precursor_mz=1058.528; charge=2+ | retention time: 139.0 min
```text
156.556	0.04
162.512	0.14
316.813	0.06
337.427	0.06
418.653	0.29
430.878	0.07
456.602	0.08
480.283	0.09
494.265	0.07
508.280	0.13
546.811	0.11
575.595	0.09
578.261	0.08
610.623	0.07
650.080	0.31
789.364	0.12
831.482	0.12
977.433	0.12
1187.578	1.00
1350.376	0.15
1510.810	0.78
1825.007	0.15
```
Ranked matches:
  VES[Phospho]PIPILPLSTPDAETEK (confidence 60%)
  something else (confidence 40%)
Measured neutral mass: 2115.041 Da
Annotation:
y(7)	789.364
y(9) +ST	977.433
y(11) +PL	1187.578
y(14) +PIL	1510.810
b(5)-H3PO4	508.280
b(8)-H3PO4	831.482

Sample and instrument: organism=Carassius carassius. Conditions of this sample: material: brain; extract: phosphopeptides (TiO2 enrichment). The protease used was trypsin. What were the spectra measured on? Q Exactive.